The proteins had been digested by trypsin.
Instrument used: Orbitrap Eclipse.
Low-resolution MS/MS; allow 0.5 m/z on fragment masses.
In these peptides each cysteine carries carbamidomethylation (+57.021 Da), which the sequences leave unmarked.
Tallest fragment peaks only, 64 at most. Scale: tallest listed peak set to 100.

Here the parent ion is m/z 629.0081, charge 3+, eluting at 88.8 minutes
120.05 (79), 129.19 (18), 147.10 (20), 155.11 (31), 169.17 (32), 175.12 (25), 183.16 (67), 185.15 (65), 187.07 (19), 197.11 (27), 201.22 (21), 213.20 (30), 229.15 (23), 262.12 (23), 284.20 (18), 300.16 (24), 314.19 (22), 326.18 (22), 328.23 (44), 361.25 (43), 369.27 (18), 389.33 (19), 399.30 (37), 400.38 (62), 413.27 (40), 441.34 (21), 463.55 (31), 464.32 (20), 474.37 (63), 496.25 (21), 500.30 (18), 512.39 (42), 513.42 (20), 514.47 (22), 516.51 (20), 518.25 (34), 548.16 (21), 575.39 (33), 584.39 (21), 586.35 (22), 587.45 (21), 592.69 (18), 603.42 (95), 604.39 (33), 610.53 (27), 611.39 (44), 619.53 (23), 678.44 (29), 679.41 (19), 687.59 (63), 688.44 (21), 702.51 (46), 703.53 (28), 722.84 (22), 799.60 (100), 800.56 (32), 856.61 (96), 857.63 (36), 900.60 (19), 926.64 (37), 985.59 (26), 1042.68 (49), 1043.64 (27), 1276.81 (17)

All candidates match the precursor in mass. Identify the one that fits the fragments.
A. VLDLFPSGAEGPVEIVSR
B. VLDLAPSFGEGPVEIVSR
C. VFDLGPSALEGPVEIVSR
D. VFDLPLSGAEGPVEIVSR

(B)

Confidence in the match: 99%
Assigned peaks:
imm F: 120.05
y1: 175.12
a2: 185.15
b2: 213.20
y2: 262.12
b3: 328.23
y3: 361.25
y7^2+: 400.38
b4: 441.34
y4: 474.37
b5: 512.39
y11-H2O^2+ or y5-NH3: 586.35
b12^2+: 592.69
y5: 603.42
y5 isotope: 604.39
b7-H2O or y13-H2O^2+: 678.44
y13^2+: 687.59
y6: 702.51
y14^2+: 722.84
y7: 799.60
y7 isotope: 800.56
y8: 856.61
y8 isotope: 857.63
b9: 900.60
y9: 985.59
y10: 1042.68
y10 isotope: 1043.64
y12: 1276.81